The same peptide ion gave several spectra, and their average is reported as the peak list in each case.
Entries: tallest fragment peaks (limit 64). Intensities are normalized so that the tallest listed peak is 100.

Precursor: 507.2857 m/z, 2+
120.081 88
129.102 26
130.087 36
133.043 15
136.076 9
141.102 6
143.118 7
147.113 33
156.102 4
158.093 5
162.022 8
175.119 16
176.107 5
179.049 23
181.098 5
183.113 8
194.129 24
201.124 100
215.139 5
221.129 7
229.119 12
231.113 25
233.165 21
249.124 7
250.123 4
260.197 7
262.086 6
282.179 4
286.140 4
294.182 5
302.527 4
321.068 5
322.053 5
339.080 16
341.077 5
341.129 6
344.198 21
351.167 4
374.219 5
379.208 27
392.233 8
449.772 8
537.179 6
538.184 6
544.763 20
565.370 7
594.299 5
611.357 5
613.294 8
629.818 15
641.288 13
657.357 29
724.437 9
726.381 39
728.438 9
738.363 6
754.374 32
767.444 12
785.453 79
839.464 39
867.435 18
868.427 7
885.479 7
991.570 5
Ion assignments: y1+ +K = 147.113; y2+ +L = 260.197; b6+ = 641.288; b7+ +L = 754.374; y1-H2O+ = 129.102; y1-NH3+ = 130.087; a6+ = 613.294; a7+ = 726.381; immonium Y = 136.076
Peptide call: DLGYGLLLK with a sodium ion in place of a proton (+21.982 Da); the site is not settled, probability 90%
Protein match: Cytochrome bd-I ubiquinol oxidase subunit 1 (cydA, P0ABJ9); Position in protein: 350-358; Organism: Escherichia coli

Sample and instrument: Sample species: Escherichia coli. MS/MS fragmentation: HCD.